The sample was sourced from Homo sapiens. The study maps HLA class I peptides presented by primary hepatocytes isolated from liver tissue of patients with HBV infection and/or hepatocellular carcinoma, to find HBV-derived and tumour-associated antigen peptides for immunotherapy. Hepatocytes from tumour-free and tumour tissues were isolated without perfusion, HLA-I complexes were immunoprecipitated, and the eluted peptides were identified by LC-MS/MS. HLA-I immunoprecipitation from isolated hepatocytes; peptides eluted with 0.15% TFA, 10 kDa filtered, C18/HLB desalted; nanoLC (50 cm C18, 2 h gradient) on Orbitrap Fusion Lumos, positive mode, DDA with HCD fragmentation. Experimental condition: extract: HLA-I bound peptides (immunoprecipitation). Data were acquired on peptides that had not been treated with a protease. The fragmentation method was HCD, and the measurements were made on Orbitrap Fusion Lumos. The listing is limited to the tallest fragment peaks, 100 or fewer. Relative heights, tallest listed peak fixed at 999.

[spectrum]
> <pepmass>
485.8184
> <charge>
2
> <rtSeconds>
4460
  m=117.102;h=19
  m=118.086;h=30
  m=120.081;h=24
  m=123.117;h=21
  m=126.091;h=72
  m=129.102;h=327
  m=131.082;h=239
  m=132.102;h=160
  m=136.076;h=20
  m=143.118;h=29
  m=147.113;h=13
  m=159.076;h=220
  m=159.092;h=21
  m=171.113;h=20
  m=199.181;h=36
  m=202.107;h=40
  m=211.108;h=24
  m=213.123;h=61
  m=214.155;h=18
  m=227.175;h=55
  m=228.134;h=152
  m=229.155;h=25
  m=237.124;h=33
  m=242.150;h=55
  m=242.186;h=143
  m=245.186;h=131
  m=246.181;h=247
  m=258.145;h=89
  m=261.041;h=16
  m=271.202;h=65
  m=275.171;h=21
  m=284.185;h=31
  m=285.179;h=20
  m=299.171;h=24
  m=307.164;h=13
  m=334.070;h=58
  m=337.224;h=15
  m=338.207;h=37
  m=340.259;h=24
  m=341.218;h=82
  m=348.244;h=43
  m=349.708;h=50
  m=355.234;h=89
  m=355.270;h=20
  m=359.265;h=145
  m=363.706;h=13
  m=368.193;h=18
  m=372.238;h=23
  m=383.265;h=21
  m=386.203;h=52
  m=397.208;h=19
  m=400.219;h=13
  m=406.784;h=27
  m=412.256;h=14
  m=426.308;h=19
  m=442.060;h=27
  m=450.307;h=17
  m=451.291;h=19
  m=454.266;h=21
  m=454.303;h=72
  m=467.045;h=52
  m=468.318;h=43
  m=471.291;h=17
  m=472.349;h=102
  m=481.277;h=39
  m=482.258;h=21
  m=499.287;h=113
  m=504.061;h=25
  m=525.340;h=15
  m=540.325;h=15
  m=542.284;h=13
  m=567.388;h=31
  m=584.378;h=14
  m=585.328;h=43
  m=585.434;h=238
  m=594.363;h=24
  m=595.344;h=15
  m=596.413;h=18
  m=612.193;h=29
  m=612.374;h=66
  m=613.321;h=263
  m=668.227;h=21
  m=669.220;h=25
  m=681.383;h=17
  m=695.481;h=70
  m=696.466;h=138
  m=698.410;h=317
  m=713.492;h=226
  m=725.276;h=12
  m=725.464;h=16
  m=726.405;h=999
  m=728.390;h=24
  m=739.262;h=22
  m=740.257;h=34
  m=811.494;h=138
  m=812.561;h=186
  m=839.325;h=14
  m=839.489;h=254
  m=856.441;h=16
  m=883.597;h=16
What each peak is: 118.086 -> y1 +V; 246.181 -> y2 +K; 359.265 -> y3 +L; 472.349 -> y4 +I; 585.434 -> y5 +L; 713.492 -> y6 +Q; 812.561 -> y7 +V; 406.784 -> y7^2; 883.597 -> y8 +A; 159.076 -> b2 +SA; 258.145 -> b3 +V; 386.203 -> b4 +Q; 499.287 -> b5 +L; 612.374 -> b6 +I; 229.155 -> y2-17; 696.466 -> y6-17; 368.193 -> b4-18; 481.277 -> b5-18; 482.258 -> b5-17; 594.363 -> b6-18; 595.344 -> b6-17; 131.082 -> a2; 471.291 -> a5; 584.378 -> a6; 299.171 -> AVQ internal; 340.259 -> LIL internal; 341.218 -> VQL internal; 355.234 -> QLI internal; 355.270 -> ILK internal; 412.256 -> AVQL internal; 454.303 -> VQLI internal; 468.318 -> QLIL internal
Best hit: SAVQLILKV
Confidence: 0.95
Chemical formula: C45H83N11O12
Calculated monoisotopic mass: 969.6223 Da
Share of listed intensity explained: 37%
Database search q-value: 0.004
Protein: Beta-1,3-galactosyltransferase 4 (B3GALT4, O96024)
Protein positions: 272-280
Organism: Homo sapiens
Precursor neutral mass: 969.622 Da
Order taken from the database: none